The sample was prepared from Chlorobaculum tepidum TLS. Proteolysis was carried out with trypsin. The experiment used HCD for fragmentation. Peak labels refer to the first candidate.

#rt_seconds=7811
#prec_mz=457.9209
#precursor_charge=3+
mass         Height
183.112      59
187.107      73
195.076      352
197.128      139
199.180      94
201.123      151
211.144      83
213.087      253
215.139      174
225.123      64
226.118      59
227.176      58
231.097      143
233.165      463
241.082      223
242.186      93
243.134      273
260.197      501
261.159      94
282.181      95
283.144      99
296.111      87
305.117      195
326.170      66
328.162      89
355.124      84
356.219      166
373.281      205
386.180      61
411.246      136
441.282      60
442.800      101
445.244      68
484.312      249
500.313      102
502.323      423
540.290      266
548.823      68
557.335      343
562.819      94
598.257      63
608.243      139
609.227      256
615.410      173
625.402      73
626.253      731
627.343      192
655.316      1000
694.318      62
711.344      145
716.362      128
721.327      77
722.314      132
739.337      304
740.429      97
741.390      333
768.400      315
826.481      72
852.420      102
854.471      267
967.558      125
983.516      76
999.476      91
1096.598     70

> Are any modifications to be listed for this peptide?
Nope.

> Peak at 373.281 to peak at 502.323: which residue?
It works out to 129.042, which fits glutamate (E) (residue mass 129.043).

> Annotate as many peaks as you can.
260.197 -> y2 +LK, 373.281 -> y3 +L, 502.323 -> y4 +E, 615.410 -> y5 +L, 442.800 -> y7^2 +RL, 500.313 -> y8^2 +D, 557.335 -> y9^2 +N, 999.476 -> b8, 242.186 -> y2-H2O, 484.312 -> y4-H2O, 548.823 -> y9-NH3^2, 241.082 -> b2-H2O, 355.124 -> b3-H2O, 626.253 -> b5-H2O, 739.337 -> b6-H2O, 852.420 -> b7-H2O, 231.097 -> a2, 356.219 -> internal LLE, 386.180 -> internal NDR

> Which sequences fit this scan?
EENDRLLELLK (99%)

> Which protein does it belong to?
Histidinol-phosphate aminotransferase (hisC, Q8KD01), residues 336 to 346.

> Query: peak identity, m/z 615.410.
That peak, m/z 615.410, is y5: the last 5 residues (LELLK), charge 1+.

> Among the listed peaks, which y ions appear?
y2, y3, y4, y5, y7, y8 and y9.